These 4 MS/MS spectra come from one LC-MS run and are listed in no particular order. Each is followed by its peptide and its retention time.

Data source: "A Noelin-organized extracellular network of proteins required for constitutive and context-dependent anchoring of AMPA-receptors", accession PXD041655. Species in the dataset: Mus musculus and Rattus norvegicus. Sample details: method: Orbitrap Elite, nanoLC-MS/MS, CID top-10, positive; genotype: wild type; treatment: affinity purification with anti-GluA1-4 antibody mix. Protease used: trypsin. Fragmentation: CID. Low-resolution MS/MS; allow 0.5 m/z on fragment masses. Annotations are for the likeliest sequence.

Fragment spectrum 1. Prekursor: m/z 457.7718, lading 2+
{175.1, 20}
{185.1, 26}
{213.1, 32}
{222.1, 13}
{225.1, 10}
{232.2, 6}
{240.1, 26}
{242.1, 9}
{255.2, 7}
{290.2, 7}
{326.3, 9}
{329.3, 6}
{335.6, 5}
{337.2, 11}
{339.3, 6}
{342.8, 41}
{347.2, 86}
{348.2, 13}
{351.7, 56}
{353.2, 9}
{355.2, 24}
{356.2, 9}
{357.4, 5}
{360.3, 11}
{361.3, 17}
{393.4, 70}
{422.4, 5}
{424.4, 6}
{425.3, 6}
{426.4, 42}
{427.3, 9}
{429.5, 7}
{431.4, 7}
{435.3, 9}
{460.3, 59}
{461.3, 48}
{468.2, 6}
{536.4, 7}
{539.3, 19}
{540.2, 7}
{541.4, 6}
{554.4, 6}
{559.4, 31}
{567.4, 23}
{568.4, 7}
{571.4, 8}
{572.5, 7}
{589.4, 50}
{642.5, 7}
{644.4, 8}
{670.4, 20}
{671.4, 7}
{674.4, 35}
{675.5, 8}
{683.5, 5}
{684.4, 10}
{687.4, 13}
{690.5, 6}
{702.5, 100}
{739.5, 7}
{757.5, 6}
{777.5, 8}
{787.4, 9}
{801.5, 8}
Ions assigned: 175.1 y1, 232.2 y2, 360.3 y3, 461.3 y4, 589.4 y5, 702.5 y6, 351.7 y6++, 801.5 y7, 213.1 b2, 326.3 b3, 683.5 b6, 571.4 y5-H2O, 684.4 y6-H2O, 185.1 a2
Peptide: LVIQTQGR, confident
RT (min): 27.6

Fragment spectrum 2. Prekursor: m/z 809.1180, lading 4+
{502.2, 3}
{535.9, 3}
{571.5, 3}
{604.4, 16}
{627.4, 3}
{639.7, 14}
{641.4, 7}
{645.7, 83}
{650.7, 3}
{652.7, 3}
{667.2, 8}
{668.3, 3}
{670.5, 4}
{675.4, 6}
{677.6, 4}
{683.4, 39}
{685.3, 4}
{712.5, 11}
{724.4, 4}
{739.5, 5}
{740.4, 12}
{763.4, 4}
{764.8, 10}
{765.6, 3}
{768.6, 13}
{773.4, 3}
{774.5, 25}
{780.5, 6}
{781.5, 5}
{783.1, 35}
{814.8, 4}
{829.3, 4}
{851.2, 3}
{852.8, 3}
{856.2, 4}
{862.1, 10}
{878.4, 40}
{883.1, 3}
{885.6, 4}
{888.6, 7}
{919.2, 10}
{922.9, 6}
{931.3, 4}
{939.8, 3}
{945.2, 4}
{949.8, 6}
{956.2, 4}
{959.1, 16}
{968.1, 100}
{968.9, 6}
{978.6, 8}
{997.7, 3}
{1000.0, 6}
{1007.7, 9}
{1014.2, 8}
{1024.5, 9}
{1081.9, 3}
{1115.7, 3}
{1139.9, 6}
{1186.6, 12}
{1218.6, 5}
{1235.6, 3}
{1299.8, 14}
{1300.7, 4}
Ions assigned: 604.4 y10++, 783.1 y14++, 862.1 y16++, 919.2 y17++, 968.1 y18++, 645.7 y18+++, 1024.5 y19++, 683.4 y19+++, 1218.6 y23++, 571.5 b5, 685.3 b6, 1186.6 b11, 1299.8 b12, 712.5 y6-H2O, 959.1 y18-H2O++, 639.7 y11++ or y18-H2O+++, 1300.7 b12 isotope
Peptide: EEALQNISADDLPDSASQAAHPQDSAFSYR, confident
RT (min): 56.9

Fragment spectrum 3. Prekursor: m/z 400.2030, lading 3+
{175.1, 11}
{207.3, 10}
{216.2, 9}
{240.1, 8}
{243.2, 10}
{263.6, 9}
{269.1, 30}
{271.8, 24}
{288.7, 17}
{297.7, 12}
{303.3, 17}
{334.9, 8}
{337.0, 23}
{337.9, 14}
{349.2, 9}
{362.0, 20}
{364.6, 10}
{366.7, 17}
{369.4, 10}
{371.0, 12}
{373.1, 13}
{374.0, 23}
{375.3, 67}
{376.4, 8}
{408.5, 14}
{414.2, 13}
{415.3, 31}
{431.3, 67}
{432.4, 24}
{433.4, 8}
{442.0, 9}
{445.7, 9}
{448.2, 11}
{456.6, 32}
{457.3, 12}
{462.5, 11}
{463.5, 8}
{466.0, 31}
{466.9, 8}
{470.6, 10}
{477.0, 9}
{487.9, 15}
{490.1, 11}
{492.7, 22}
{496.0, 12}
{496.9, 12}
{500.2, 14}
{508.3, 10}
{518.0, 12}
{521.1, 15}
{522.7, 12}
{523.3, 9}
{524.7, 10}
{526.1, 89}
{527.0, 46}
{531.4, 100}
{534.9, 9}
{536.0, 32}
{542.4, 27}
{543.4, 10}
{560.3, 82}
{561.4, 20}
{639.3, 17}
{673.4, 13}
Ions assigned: 303.3 y2, 431.3 y3, 560.3 y4, 673.4 y5, 466.0 y7++, 531.4 y8++, 269.1 b2, 263.6 b4++, 639.3 b5, 414.2 y3-NH3, 432.4 y3 isotope, 561.4 y4 isotope
Peptide: HMEQIEQRK, confident
RT (min): 14.8

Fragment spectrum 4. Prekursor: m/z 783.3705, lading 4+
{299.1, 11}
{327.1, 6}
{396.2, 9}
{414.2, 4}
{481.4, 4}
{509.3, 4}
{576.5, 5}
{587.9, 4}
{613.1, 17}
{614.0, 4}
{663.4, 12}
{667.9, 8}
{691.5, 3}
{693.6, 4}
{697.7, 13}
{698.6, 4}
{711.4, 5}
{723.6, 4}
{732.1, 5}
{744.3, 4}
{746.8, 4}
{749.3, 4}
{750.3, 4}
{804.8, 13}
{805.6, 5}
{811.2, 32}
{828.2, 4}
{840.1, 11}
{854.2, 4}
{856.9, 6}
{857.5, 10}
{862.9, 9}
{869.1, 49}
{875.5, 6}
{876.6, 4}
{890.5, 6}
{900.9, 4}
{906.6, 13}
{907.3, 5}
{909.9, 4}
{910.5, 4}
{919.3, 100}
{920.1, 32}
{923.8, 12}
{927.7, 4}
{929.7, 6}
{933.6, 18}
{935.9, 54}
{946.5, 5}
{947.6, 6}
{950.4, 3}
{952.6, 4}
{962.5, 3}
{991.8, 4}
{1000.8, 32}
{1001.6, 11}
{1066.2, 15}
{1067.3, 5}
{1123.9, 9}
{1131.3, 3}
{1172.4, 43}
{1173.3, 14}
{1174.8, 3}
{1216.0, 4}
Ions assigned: 576.5 y4, 663.4 y5, 875.5 y7, 946.5 y8, 919.3 y16++, 613.1 y16+++, 1000.8 y17++, 1066.2 y18++, 1123.9 y19++, 1172.4 y20++, 811.2 y21+++, 840.1 y22+++, 869.1 y23+++, 906.6 y24+++, 935.9 y25+++, 327.1 b2, 414.2 b3, 862.9 y23-H2O+++, 509.3 b4-H2O, 299.1 a2, 396.2 b3-H2O or y3-NH3, 804.8 y21-H2O+++ or y14-NH3++, 857.5 y7-H2O or a8, 876.6 y7 isotope
Peptide: YYSISSSPDMYPDEVHLTVAIVSYHTR, confident
RT (min): 69.2